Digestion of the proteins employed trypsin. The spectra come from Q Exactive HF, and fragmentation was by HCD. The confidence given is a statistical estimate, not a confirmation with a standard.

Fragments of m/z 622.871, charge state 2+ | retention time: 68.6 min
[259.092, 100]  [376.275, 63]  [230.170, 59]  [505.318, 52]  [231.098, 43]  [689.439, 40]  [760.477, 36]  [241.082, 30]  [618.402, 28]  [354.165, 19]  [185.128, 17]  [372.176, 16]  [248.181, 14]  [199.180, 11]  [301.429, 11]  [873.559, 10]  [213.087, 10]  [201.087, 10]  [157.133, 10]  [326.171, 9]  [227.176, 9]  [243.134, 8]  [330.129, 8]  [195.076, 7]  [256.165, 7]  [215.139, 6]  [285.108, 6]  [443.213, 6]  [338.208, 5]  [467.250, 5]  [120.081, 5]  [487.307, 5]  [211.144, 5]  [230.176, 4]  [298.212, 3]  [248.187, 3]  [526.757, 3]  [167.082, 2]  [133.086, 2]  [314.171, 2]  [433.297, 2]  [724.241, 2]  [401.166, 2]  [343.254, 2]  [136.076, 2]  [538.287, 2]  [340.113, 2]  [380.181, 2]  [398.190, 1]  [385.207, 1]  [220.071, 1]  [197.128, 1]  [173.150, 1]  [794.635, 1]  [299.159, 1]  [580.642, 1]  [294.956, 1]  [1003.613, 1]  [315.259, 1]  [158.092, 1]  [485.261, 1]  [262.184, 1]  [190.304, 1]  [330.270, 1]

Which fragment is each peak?
y1 at 376.275, y2 at 505.318, y3 at 618.402, y4 at 689.439, y5 at 760.477, y6 at 873.559, b2 at 259.092, b3 at 372.176, b4 at 485.261, y2-H2O at 487.307, b2-H2O at 241.082, b3-H2O at 354.165, b4-H2O at 467.250, b5-H2O at 538.287, a2 at 231.098, LA-CO internal at 157.133, LA internal at 185.128, IL-CO internal at 199.180, EI-CO internal at 215.139, IL internal at 227.176, EI internal at 243.134, LAA internal at 256.165, ILA internal at 298.212, ALE internal at 314.171, AALE internal at 385.207, intact tag at 230.170

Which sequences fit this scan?
#1 EEILAALEK[TMT6plex] 0.99

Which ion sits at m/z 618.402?
The ion at m/z 618.402 is y3, corresponding to the last 3 residues (LEK), charge 1+.